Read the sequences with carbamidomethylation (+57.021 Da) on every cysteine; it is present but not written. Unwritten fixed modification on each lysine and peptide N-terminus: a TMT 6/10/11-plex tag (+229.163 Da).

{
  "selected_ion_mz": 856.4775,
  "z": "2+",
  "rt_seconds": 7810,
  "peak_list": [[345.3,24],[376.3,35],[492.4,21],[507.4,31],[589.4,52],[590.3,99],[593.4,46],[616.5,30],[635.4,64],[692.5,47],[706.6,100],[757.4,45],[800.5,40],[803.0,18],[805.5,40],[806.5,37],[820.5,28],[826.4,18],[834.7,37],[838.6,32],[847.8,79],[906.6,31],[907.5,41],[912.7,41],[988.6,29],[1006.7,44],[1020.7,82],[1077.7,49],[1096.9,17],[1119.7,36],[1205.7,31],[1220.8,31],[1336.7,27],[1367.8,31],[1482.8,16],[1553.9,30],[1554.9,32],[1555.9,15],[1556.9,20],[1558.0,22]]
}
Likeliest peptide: DFTVNTVAGAMK
P(correct): 0.99
Mods: only the fixed ones
Chemical formula: C70[13C]8H128N16[15N]2O22S
Calculated mass: 1710.9380 Da
Error: +1.4 ppm
Bonds covered: 10 of 11
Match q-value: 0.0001
Protein: Rho GTPase-activating protein 35 (ARHGAP35, Q9NRY4)
Observed mass: 1710.940 Da
Explained peaks: y5 706.6 | y8 1020.7 | precursor-18^2+ 847.8 | y4 635.4 | b8 1077.7 | b4 692.5 | b3 593.4 | b7 1006.7 | b6 907.5 | y6 805.5 | y9 1119.7 | y1 376.3 | y2 507.4 | y10 1220.8 | y7 906.6 | b10 1205.7 | y11 1367.8 | b7-18 988.6 | b11 1336.7 | b1 345.3 | b2 492.4

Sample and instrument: The biological source of the sample is Homo sapiens. Experimental condition: run type: fraction series; strain: Jurkat; material: cells; health: T-cell acute lymphoblastic leukemia cell line; time: 4 hours; tmt channels: vehicle (DMSO) x3, ALV1 1 µM, ALV2 1 µM; fraction: 21. Digested with trypsin. Spectra were acquired by CID fragmentation; the instrument was Orbitrap Fusion Lumos. Fragments were measured at unit resolution, so match them within 0.5 m/z.